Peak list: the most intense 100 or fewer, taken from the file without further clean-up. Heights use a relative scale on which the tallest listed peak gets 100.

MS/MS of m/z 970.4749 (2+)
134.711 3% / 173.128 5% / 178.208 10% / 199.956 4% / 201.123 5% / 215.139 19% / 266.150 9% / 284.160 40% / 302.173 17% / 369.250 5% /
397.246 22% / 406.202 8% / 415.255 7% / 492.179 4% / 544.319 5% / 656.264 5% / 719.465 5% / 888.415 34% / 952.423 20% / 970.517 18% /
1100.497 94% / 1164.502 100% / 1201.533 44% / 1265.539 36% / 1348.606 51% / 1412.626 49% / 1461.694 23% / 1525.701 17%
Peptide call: ITSILFTPDGENM(+15.99)VSSGR
Certainty: 90%
Alternative assignments: none close
Mods: oxidation on M13
Chemical formula: C82H134N22O30S
Intensity explained: 75%
Backbone bonds with an ion: 8 of 17
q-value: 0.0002
Protein match: Transducin beta-like protein 3 (LOC113492152, A0A7E5VAH3)
Location: 196-213
Observed mass: 1938.935 Da
Fragment annotation:
1164.502,y11
1100.497,y11-CH4SO
1412.626,y13
284.160,b3-H2O
1265.539,y12
888.415,y9-CH4SO
1461.694,y14-CH4SO
397.246,b4-H2O
952.423,y9
215.139,b2
302.173,b3
1525.701,y14
406.202,y4
415.255,b4
173.128,internal SI-CO
201.123,internal SI

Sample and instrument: Species in the dataset: Spodoptera frugiperda and Trichoplusia ni. Conditions of this sample: strain: High Five; material: cells; extract: tryptic peptides, high pH reversed-phase prefractionated; method: MaxQuant Andromeda peak list, HCD FTMS. Enzyme used for proteolysis: trypsin. The software merged each recognised isotope cluster into one peak at charge 1.